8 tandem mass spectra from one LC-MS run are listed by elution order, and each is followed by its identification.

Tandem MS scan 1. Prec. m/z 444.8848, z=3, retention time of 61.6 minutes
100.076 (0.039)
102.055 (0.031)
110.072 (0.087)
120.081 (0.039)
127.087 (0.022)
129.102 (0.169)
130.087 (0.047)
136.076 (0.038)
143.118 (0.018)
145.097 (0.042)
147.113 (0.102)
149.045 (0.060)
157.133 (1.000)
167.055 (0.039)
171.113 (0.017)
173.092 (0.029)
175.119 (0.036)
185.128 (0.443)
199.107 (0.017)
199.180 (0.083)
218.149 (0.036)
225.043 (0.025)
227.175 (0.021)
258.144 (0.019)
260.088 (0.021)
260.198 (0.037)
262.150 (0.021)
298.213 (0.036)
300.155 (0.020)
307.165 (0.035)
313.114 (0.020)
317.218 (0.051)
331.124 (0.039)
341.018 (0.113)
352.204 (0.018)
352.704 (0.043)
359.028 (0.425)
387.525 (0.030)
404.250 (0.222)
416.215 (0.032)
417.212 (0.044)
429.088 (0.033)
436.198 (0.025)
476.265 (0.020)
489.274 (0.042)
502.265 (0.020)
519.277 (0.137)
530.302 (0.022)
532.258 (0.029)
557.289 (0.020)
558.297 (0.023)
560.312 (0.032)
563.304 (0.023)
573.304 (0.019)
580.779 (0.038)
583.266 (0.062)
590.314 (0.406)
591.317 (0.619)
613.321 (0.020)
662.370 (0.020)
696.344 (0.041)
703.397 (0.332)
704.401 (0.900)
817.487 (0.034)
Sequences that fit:
1) ATPTEHLFTC(cam)R	highly likely
Mods: carbamidomethylation on C10
Cleavages seen: 7 of 10
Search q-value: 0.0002
Source protein: Protein phosphatase 1 regulatory subunit 3A (Ppp1r3a, Q99MR9)
Species: Mus musculus
Ion assignments: 110.072 (H immonium), 583.266 (y4), 417.212 (y6^2), 145.097 (a2), 696.344 (y5), 120.081 (F immonium), 580.779 (y9^2), 175.119 (y1), 102.055 (E immonium), 387.525 (y9^3), 532.258 (y8^2), 173.092 (b2), 436.198 (y3)
Probable co-eluting peptide: ALIADSGLK, 2+, precursor 444.26. Ions: 147.113 (y1), 185.128 (b2), 260.198 (y2), 298.213 (b3), 317.218 (y3), 404.250 (y4), 519.277 (y5), 590.314 (y6), 703.397 (y7)

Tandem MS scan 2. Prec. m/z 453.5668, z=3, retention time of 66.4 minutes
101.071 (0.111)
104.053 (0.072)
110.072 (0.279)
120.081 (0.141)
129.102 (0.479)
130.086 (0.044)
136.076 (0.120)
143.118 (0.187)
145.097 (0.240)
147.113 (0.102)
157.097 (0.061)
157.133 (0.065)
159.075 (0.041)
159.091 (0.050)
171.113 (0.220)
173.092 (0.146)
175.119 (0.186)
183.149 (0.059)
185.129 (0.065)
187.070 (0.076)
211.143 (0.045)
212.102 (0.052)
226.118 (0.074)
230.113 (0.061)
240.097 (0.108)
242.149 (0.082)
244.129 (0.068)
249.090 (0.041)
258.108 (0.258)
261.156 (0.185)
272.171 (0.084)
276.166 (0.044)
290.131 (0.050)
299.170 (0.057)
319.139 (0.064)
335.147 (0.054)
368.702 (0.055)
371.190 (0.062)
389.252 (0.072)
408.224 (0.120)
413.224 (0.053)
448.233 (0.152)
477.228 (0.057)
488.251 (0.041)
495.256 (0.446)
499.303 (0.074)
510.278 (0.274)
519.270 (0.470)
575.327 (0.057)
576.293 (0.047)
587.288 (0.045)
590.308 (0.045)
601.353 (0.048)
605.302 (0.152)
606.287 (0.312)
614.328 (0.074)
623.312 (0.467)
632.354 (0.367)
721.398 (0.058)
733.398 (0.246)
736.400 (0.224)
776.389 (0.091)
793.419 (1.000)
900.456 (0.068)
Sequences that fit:
1) M(ox)TPLYNLPTHR	highly likely
Mods: oxidation on M1
Cleavages seen: 4 of 10
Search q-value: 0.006
Source protein: Ryanodine receptor 1 (Ryr1, E9PZQ0)
Species: Mus musculus
Ion assignments: 110.072 (H immonium), 510.278 (y4), 175.119 (y1), 136.076 (Y immonium), 104.053 (M immonium), 413.224 (y3), 249.090 (b2)
Probable co-eluting peptide: LGIQSFNK, 2+, precursor 453.76. Ions: 147.113 (y1), 171.113 (b2), 261.156 (y2), 408.224 (y3), 495.256 (y4), 623.312 (y5), 736.400 (y6), 793.419 (y7)

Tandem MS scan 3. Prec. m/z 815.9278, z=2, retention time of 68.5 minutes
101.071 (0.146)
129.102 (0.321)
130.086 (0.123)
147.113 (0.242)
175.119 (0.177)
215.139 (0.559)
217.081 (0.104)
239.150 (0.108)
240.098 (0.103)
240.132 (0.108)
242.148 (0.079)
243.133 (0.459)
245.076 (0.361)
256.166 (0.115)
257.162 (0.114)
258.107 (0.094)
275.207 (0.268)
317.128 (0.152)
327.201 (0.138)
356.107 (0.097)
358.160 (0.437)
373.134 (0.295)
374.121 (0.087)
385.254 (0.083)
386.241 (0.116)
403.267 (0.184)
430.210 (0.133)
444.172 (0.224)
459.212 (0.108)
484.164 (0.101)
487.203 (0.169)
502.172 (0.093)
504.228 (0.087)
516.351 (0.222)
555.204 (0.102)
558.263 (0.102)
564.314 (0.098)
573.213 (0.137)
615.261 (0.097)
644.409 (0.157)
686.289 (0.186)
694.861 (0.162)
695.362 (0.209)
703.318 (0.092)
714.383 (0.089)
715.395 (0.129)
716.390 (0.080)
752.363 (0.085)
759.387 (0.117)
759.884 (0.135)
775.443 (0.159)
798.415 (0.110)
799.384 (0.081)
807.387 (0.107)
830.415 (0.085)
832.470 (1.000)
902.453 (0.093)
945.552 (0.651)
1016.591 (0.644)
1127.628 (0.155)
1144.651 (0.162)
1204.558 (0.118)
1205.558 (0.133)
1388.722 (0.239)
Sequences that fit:
1) IEDEQALGMQLQKK	almost certain
Mods: none
Cleavages seen: 13 of 13
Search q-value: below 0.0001
Ion assignments: 832.470 (y7), 945.552 (y8), 1016.591 (y9), 215.139 (a2), 243.133 (b2), 358.160 (b3), 245.076 (int ED), 129.102 (y1-18), 373.134 (int DEQ), 275.207 (y2), 147.113 (y1), 1388.722 (y12), 444.172 (int DEQA), 516.351 (y4), 695.362 (y12^2+i), 403.267 (y3), 487.203 (b4), 694.861 (y12^2), 1144.651 (y10), 775.443 (y6), 644.409 (y5), 1127.628 (y10-17), 317.128 (int GMQ), 101.071 (Q immonium), 759.884 (y13^2+i), 430.210 (int LGMQ), 130.086 (y1-17), 759.387 (y13^2), 386.241 (y3-17), 257.162 (int QK), 217.081 (int ED-28), 240.098 (int EQ-18), 564.314 (y10-17^2), 615.261 (b5), 356.107 (int EDE-18), 258.107 (int EQ), 374.121 (int EDE), 385.254 (y3-18), 799.384 (b7), 242.148 (int QL)

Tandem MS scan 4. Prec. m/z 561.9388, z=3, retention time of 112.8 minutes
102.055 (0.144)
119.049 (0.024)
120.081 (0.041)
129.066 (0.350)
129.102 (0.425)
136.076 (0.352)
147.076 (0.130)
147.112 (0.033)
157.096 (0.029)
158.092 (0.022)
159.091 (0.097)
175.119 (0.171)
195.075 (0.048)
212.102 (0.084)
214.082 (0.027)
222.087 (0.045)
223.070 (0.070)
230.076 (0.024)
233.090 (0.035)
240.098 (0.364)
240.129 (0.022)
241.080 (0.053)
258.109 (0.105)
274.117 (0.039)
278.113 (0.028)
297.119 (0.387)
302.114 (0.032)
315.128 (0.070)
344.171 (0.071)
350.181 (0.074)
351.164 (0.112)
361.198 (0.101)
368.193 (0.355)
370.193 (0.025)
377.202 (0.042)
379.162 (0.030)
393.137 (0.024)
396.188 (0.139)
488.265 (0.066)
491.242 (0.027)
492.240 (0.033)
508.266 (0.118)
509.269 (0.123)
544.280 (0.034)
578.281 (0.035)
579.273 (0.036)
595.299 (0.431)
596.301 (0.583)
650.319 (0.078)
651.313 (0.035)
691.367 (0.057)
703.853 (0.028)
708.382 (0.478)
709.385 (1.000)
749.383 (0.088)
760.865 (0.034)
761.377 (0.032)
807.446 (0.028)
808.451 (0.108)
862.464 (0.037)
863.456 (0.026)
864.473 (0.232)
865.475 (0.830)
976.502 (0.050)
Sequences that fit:
1) YNDWDKIVSWTEK	highly likely
Mods: none
Cleavages seen: 8 of 12
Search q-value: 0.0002
Source protein: Mast cell carboxypeptidase A (Cpa3, P15089)
Species: Mus musculus
Ion assignments: 129.102 (y1-18), 136.076 (Y immonium), 102.055 (E immonium), 159.091 (W immonium), 749.383 (y6), 650.319 (y5), 377.202 (y3), 862.464 (y7), 760.865 (y12^2), 147.112 (y1), 703.853 (y11^2), 278.113 (b2), 393.137 (b3)
Probable co-eluting peptide: EQGVLSFWR, 2+, precursor 561.29. Ions: 175.119 (y1), 258.109 (b2), 315.128 (b3), 361.198 (y2), 508.266 (y3), 595.299 (y4), 708.382 (y5), 761.377 (b7), 807.446 (y6), 864.473 (y7)

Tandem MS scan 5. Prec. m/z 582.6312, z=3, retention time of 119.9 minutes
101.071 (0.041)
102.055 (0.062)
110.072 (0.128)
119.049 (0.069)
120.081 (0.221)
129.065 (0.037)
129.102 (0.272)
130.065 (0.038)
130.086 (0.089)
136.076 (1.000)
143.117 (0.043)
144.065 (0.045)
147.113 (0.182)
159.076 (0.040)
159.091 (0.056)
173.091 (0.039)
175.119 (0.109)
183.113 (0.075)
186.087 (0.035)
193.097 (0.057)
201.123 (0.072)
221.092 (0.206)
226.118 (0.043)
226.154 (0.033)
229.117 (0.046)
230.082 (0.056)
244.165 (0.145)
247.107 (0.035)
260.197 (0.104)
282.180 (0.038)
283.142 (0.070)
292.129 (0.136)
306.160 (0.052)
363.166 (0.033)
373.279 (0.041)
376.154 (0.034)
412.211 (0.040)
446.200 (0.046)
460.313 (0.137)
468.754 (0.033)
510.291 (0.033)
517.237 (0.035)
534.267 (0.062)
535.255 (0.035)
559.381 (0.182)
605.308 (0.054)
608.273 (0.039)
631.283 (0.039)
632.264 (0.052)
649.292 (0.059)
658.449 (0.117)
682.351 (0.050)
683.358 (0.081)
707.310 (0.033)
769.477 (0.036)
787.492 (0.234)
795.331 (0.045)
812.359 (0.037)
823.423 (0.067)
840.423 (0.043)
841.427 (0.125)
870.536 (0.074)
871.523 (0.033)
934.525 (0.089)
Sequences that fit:
1) YGAATANYM(ox)EVVSLLK	almost certain
Mods: oxidation on M9
Cleavages seen: 13 of 15
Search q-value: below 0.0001
Source protein: Glycerol-3-phosphate dehydrogenase, mitochondrial (Gpd2, Q64521)
Species: Mus musculus
Ion assignments: 136.076 (Y immonium), 129.102 (y1-18), 787.492 (y7), 221.092 (b2), 147.113 (y1), 559.381 (y5), 460.313 (y4), 292.129 (b3), 658.449 (y6), 260.197 (y2), 130.086 (y1-17), 934.525 (y8), 683.358 (y12-18^2), 183.113 (int SL-18), 201.123 (int SL), 102.055 (E immonium), 649.292 (b7), 193.097 (a2), 632.264 (b7-17), 446.200 (b5-18), 229.117 (int EV), 795.331 (b8-17), 373.279 (y3), 101.071 (int GA-28), 173.091 (int AT), 631.283 (b7-18), 129.065 (int GA), 812.359 (b8), 769.477 (y7-18), 186.087 (int AN), 535.255 (b6), 517.237 (b6-18), 376.154 (int M(ox)EV), 363.166 (b4)

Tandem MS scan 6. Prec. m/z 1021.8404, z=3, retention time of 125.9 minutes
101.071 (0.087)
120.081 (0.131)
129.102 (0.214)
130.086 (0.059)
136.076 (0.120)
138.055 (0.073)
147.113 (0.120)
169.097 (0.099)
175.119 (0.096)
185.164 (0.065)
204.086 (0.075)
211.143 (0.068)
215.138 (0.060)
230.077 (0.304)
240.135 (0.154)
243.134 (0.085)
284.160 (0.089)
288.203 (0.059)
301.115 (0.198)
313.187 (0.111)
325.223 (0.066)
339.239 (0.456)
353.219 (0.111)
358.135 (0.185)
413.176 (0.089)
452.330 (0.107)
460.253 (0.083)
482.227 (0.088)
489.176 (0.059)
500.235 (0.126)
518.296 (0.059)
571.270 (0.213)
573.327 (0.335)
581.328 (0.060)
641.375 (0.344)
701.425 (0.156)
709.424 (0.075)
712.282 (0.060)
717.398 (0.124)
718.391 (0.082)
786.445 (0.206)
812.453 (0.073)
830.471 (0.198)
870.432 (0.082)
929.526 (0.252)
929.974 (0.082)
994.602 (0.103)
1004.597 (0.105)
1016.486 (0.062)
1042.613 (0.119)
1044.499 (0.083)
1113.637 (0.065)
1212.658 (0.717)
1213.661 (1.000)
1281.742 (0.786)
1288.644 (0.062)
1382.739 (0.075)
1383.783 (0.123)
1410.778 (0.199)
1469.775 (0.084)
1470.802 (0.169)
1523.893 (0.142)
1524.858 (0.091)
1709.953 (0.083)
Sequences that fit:
1) NDAGMQEC(cam)YATLSVLEPAAIVEKPESIK	almost certain
Mods: carbamidomethylation on C8
Cleavages seen: 15 of 27
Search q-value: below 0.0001
Source protein: Titin (Ttn, A2ASS6)
Species: Mus musculus
Ion assignments: 1281.742 (y12), 641.375 (y12^2), 573.327 (y5), 230.077 (b2), 929.526 (y8), 129.102 (y1-18), 1410.778 (y13), 301.115 (b3), 830.471 (y7), 358.135 (b4), 701.425 (y6), 240.135 (int PAA), 1523.893 (y14), 136.076 (Y immonium), 147.113 (y1), 1042.613 (y9), 353.219 (int PAAI), 101.071 (Q immonium), 1709.953 (y16), 812.453 (y7-18), 1113.637 (y10), 581.328 (int PAAIVE), 489.176 (b5), 130.086 (y1-17)

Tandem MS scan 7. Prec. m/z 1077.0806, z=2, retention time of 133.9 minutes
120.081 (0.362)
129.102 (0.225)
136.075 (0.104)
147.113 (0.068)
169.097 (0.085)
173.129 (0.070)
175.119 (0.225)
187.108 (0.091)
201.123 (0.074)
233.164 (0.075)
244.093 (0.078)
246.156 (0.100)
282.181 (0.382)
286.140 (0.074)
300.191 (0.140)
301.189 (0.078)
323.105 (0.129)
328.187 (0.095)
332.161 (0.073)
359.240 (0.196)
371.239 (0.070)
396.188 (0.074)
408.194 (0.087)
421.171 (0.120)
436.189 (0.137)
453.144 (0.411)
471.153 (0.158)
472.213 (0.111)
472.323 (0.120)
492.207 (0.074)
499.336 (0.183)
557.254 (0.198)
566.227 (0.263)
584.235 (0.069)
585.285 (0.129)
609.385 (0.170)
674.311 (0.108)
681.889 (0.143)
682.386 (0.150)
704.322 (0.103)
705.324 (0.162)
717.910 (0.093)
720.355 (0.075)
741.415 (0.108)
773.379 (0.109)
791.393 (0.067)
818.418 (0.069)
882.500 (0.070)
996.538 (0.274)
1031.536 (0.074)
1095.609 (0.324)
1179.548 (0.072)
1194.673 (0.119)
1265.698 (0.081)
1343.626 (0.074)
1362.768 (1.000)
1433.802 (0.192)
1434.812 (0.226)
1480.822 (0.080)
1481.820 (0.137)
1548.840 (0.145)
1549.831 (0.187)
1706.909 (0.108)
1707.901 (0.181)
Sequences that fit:
1) VSLFGTDAPAVVNC(cam)LHILAR	almost certain
Mods: carbamidomethylation on C14
Cleavages seen: 16 of 19
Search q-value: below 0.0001
Source protein: Ryanodine receptor 1 (Ryr1, E9PZQ0)
Species: Mus musculus
Ion assignments: 1362.768 (y12), 282.181 (b3-18), 120.081 (F immonium), 1095.609 (y9), 996.538 (y8), 1434.812 (y13+i), 175.119 (y1), 359.240 (y3), 1433.802 (y13), 1549.831 (y14+i), 1707.901 (y16+i), 609.385 (y5), 682.386 (y12^2+i), 1548.840 (y14), 681.889 (y12^2), 300.191 (b3), 472.323 (y4), 421.171 (int FGTD), 1194.673 (y10), 773.379 (b8-18), 1706.909 (y16), 246.156 (y2), 187.108 (b2), 169.097 (b2-18), 1265.698 (y11), 720.355 (b7), 201.123 (int SL), 882.500 (y7), 173.129 (int SL-28), 791.393 (b8)

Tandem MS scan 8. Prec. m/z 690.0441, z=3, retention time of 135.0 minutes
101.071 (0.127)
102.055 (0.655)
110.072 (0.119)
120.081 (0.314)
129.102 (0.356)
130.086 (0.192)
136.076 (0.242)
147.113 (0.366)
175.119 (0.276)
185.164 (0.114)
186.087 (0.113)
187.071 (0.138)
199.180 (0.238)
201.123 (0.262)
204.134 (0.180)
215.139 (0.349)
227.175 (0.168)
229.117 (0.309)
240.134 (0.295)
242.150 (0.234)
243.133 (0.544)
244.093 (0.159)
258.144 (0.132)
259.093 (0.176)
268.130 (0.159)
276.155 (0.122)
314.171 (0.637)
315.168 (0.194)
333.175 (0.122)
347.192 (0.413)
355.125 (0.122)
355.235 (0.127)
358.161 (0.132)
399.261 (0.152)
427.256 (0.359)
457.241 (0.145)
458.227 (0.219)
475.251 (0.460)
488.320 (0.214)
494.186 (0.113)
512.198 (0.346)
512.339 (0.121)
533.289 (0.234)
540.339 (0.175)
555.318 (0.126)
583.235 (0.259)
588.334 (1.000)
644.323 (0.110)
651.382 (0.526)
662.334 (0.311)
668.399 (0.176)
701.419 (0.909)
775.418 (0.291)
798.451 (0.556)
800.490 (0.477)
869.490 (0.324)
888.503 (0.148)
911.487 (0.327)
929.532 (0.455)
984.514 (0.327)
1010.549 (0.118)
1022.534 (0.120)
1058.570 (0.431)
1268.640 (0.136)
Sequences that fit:
1) LEALLQGGEVEEVILQAEK	almost certain
Mods: none
Cleavages seen: 15 of 18
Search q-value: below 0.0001
Source protein: NADH dehydrogenase [ubiquinone] 1 alpha subcomplex subunit 5 (Ndufa5, Q9CPP6)
Species: Mus musculus
Ion assignments: 588.334 (y5), 701.419 (y6), 102.055 (E immonium), 314.171 (b3), 243.133 (b2), 800.490 (y7), 475.251 (y4), 929.532 (y8), 1058.570 (y9), 347.192 (y3), 147.113 (y1), 427.256 (b4), 129.102 (y1-18), 215.139 (a2), 911.487 (b9), 229.117 (int EV), 201.123 (int EV-28), 199.180 (int LL-28), 242.150 (int LQ), 458.227 (y4-17), 130.086 (y1-17), 259.093 (int EE), 668.399 (b6), 540.339 (b5), 227.175 (int LL), 244.093 (int GGE), 399.261 (a4), 457.241 (y4-18), 187.071 (int GE), 1268.640 (b12), 258.144 (y2-18), 358.161 (int EVE), 355.235 (int LLQ), 101.071 (Q immonium), 276.155 (y2), 1010.549 (b10)
Probable co-eluting peptide: GAGAYIC(cam)GEETALIESIEGK, 3+, precursor 690.00. Ions: 186.087 (b3), 204.134 (y2), 333.175 (y3), 662.334 (y6), 775.418 (y7), 888.503 (y8)

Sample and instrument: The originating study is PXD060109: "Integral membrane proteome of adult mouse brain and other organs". Sample species: Mus musculus. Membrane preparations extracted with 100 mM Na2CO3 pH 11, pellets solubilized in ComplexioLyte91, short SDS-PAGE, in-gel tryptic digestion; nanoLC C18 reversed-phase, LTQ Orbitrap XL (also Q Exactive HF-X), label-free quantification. Digestion was done with trypsin.